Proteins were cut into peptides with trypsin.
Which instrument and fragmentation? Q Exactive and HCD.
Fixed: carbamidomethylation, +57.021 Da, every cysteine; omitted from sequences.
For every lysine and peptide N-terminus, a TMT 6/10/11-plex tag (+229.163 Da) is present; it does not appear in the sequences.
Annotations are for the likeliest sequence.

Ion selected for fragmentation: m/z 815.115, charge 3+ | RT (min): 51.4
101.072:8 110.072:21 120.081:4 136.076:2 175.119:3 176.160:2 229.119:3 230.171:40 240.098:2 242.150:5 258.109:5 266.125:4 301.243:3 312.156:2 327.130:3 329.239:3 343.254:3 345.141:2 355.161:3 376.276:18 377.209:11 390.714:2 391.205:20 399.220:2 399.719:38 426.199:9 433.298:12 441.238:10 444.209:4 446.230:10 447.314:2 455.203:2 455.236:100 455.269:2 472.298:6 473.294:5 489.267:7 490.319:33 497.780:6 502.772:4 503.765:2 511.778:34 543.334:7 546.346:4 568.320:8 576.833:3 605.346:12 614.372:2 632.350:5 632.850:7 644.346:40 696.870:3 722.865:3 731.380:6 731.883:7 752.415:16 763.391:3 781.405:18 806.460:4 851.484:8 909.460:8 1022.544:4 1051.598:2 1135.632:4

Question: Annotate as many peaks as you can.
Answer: y1 +K (376.28); y2 +N (490.32); y3 +D (605.35); y4 +F (752.42); y5 +V (851.48); y7 +SL (1051.60); b1 +L (343.25); b2 +E (472.30); b4 +GD (644.35); b5 +H (781.41); b5^2 (391.21); b6 +Q (909.46); b6^2 (455.24); b7 +L (1022.54); b7^2 (511.78); b8 +L (1135.63); b8^2 (568.32); b9^2 +Q (632.35); b10^2 +E (696.87); y2-NH3 (473.29); b5-H2O (763.39); b6-H2O^2 (446.23); b7-H2O^2 (502.77); b11-H2O^2 (731.38); int. QE-H2O (240.10); int. QL (242.15); int. QE (258.11); int. HQ (266.13); int. QES-H2O (327.13); int. QES (345.14); immonium Q (101.07); immonium H (110.07); immonium F (120.08); whole tag (230.17); b11-H2O^2 isotope (731.88)

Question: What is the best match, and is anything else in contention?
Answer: LEGDHQLLQESLVFDNK [0.99]

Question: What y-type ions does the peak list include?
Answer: y1, y2, y3, y4, y5 and y7.

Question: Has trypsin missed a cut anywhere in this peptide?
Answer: Zero.